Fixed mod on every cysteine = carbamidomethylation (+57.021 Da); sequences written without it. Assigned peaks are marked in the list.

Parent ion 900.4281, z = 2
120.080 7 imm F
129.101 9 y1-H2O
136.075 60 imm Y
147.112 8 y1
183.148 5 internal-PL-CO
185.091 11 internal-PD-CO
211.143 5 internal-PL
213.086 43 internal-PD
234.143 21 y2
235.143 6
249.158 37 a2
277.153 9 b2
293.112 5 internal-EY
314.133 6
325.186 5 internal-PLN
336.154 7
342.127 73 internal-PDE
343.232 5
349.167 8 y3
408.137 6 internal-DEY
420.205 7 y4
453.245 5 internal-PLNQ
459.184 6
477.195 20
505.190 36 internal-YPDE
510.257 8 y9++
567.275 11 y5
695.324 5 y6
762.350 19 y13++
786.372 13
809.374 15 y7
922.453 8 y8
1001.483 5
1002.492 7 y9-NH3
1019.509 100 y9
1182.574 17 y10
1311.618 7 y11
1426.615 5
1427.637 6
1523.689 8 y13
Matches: {"LYPDEYPLNQFADSK": "near certain"}
Mods: none | Calculated mass: 1798.8414 Da | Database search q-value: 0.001 | Source protein: 2-oxoisovalerate dehydrogenase subunit alpha, mitochondrial (bkdA, Q54M22) | Residues: 422-436 | Observed mass: 1798.842 Da

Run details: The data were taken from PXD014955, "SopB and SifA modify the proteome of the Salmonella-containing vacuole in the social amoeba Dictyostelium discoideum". The study's record names Dictyostelium discoideum and Salmonella enterica subsp. enterica serovar Typhimurium str. 14028S. Conditions of this sample: fraction: gel slice 6. The digest was prepared with trypsin. Instrument used: Q Exactive. Fragmentation used: HCD.